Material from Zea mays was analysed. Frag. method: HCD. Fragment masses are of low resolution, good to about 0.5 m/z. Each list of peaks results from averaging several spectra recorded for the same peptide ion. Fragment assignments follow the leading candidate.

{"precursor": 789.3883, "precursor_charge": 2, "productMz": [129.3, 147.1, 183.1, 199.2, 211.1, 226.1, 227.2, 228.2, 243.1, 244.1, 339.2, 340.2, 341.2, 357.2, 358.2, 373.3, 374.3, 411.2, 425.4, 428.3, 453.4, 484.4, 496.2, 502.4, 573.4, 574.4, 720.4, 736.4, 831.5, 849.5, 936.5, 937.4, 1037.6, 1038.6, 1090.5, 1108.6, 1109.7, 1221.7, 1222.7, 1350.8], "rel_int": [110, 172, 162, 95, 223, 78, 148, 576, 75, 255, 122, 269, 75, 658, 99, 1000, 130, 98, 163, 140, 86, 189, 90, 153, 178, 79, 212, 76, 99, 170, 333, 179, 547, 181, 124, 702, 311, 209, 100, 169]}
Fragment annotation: 147.1 [y1 +K]; 373.3 [y3 +PE]; 502.4 [y4 +E]; 573.4 [y5 +A]; 720.4 [y6 +F]; 849.5 [y7 +E]; 425.4 [y7(2+)]; 936.5 [y8 +S]; 1037.6 [y9 +T]; 1108.6 [y10 +A]; 1221.7 [y11 +L]; 1350.8 [y12 +E]; 228.2 [b2 +LN]; 357.2 [b3 +E]; 484.4 [y4-H2O]; 831.5 [y7-H2O]; 1090.5 [y10-H2O]; 211.1 [b2-NH3]; 339.2 [b3-H2O]; 340.2 [b3-NH3]; 453.4 [b4-NH3]; 358.2 [b3 M+1]; 374.3 [y3 M+1]; 574.4 [y5 M+1]; 937.4 [y8 M+1]; 1038.6 [y9 M+1]; 1109.7 [y10 M+1]; 1222.7 [y11 M+1]
Match: LNELATSEFAEPEK
Probability correct: 0.98
Calculated monoisotopic mass: 1576.7621 Da
Matched intensity: 84%
Cleavages seen: 11 of 13